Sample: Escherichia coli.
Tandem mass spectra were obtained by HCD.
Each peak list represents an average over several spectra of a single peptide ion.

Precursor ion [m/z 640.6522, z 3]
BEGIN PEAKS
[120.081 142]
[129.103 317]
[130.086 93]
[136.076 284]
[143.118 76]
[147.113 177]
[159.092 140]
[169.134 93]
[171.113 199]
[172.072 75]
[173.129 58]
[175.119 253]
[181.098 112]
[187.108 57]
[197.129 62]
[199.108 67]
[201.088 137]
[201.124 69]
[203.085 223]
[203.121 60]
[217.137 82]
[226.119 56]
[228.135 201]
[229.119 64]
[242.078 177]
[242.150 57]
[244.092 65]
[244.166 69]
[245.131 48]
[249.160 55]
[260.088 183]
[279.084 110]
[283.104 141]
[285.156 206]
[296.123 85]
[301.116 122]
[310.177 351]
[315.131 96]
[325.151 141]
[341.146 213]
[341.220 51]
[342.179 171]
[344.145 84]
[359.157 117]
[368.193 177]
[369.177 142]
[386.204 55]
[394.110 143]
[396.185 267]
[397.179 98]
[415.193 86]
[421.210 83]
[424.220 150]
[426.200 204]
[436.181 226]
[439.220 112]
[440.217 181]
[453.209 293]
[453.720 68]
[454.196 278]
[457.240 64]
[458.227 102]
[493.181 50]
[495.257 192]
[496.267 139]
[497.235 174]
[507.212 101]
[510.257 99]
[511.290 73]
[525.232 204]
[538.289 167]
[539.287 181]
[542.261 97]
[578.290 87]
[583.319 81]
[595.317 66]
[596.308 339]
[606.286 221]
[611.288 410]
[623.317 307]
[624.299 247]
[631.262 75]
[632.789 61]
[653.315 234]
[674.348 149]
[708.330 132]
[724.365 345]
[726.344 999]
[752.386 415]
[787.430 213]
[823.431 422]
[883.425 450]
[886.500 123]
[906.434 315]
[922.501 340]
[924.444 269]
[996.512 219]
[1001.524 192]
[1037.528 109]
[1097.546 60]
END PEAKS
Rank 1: EREPVDPTLMVDVEYK
Confidence: firm, 99%
Alternatives: none in contention
Modified residues: none
Formula: C84H134N20O29S
Residues the ladder does not order: E1-E3, P4-D6, P7-T8
Matched peaks: b6 = 726.344, y7 = 883.425, y6 = 752.386, y2 = 310.177, y1-H2O = 129.103, b8-H2O = 906.434, imm Y = 136.076, b8 = 924.444, y5 = 653.315, y8 = 996.512, y1 = 147.113, y4 = 538.289, b6-H2O = 708.330, y3 = 439.220, b9 = 1037.528, internal DVEY = 507.212, b9-H2O 2+ = 510.257, y1-NH3 = 130.086, b3 = 415.193, internal DVE = 344.145, y3-H2O = 421.210, b8-H2O 2+ = 453.720